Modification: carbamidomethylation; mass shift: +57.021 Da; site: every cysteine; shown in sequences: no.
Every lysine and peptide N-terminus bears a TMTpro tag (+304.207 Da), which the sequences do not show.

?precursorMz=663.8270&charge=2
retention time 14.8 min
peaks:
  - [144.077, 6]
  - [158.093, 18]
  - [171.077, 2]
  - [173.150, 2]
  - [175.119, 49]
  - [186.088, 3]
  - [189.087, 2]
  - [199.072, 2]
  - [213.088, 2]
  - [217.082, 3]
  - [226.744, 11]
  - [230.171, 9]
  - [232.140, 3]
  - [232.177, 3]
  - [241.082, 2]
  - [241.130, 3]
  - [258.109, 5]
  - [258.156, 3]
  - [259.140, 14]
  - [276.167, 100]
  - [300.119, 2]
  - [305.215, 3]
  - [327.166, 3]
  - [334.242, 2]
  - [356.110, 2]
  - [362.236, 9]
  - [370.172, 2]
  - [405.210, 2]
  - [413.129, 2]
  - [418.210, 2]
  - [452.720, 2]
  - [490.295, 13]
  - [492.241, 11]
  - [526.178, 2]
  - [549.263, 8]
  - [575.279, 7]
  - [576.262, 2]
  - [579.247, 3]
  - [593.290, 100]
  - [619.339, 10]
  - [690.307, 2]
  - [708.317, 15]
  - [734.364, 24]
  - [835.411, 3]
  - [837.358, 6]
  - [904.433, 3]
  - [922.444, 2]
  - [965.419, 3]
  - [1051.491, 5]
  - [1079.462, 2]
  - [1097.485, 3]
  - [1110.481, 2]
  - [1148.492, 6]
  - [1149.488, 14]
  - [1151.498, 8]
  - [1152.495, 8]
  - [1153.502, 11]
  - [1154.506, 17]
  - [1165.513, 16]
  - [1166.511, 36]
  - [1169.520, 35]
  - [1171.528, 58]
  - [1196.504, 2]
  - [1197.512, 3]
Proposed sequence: GQEDTSETR
Match probability: 99%
Close rivals: none close
Elemental formula: C46[13C]7H88N14[15N]2O23
Intensity explained: 59%
Bond coverage: 8 of 8
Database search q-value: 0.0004
Protein match: Microtubule-associated protein (Map4, A0A8I5ZRQ1)
Location: 439-447
Organism: Rattus norvegicus
Residues whose order the peaks leave open: none
Peak identities:
175.119	y1
276.167	y2
405.210	y3
492.241	y4
593.290	y5
708.317	y6
837.358	y7
965.419	y8
362.236	b1
490.295	b2
619.339	b3
734.364	b4
835.411	b5
922.444	b6
1051.491	b7
158.093	y1-NH3
258.156	y2-H2O
259.140	y2-NH3
575.279	y5-H2O
576.262	y5-NH3
690.307	y6-H2O
904.433	b6-H2O
334.242	a1
171.077	int(TS-H2O)
189.087	int(TS)
199.072	int(DT-H2O)
217.082	int(DT)
258.109	int(QE)
305.215	whole tag

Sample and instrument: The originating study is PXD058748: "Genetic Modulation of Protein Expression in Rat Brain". This one is from Rattus norvegicus. Sample details: material: whole brain. The digest was prepared with trypsin. Setup: Orbitrap Fusion, HCD.